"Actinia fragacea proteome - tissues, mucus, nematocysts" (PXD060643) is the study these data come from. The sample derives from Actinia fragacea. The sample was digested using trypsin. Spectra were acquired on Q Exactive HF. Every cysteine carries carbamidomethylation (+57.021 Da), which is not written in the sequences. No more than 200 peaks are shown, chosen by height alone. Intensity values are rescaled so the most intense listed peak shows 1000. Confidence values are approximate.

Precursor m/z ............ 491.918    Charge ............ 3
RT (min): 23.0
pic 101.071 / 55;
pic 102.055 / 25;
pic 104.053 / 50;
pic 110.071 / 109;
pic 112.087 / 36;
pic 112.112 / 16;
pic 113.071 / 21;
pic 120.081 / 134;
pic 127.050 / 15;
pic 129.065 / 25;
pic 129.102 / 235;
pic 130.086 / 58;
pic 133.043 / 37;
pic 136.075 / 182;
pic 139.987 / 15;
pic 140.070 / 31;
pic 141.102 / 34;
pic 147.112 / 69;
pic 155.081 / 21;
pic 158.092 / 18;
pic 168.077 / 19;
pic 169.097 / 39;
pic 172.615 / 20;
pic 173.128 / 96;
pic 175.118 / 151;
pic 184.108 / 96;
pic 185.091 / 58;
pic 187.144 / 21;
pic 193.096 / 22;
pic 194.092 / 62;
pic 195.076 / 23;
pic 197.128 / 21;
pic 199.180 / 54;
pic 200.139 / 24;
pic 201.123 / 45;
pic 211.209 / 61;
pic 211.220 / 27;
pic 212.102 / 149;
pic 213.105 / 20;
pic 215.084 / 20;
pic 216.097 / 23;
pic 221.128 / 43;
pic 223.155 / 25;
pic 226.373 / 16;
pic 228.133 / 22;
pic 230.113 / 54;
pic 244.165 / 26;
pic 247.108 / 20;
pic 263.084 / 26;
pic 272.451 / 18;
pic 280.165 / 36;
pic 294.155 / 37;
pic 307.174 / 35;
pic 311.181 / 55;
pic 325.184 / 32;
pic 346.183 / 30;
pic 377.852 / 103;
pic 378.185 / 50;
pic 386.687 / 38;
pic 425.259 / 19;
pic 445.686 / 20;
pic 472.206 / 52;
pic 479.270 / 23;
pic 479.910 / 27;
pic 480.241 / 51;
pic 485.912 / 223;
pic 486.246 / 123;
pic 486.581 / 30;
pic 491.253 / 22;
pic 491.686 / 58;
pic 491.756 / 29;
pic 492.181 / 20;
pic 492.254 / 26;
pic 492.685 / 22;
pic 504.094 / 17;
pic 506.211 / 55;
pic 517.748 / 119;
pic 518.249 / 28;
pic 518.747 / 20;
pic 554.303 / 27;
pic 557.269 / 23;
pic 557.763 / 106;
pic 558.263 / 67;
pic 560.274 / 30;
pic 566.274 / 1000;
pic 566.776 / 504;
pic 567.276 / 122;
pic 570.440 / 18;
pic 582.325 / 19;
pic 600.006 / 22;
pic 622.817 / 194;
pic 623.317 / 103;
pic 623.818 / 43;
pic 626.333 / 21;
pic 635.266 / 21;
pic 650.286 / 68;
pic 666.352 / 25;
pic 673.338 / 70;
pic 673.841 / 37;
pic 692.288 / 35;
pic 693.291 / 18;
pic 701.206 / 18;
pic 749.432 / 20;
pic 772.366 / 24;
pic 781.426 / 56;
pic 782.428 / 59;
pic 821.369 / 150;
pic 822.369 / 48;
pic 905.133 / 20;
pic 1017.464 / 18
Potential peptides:
1. QTIPGRPAFCGNR (very high, 99%)
Share of listed intensity explained: 60%
Bonds covered: 8 of 12
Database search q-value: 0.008
Protein match: Uncharacterized protein LOC116289535 (LOC116289535, A0A6P8H7F2)
Neutral mass: 1472.732 Da
Residues the ladder does not order: G5-R6, P7-F9, G11-N12
Peak annotations: 175.12 is y1, 346.18 is y3, 506.21 is y4, 821.37 is y7, 517.75 is y9^2, 566.27 is y10^2, 377.85 is y10^3, 622.82 is y11^2, 673.34 is y12^2, 230.11 is b2, 158.09 is y1-NH3, 1017.46 is y9-NH3, 557.76 is y10-NH3^2, 212.10 is b2-H2O, 325.18 is b3-H2O, 480.24 is b5-NH3, 101.07 is a1, 485.91 is p-H2O^3, 141.10 is int PA-CO, 155.08 is int PG, 169.10 is int PA, 311.18 is int PGR, 479.27 is int PGRPA, 112.09 is immonium R-NH3, 120.08 is immonium F, 133.04 is immonium C(cam), 213.11 is b2-H2O M+1, 378.19 is y10^3 M+1, 486.25 is p-H2O^3 M+1, 486.58 is p-H2O^3 M+2, 518.25 is y9^2 M+1, 518.75 is y9^2 M+2, 558.26 is y10-NH3^2 M+1, 566.78 is y10^2 M+1, 567.28 is y10^2 M+2, 623.32 is y11^2 M+1, 623.82 is y11^2 M+2, 673.84 is y12^2 M+1, 822.37 is y7 M+1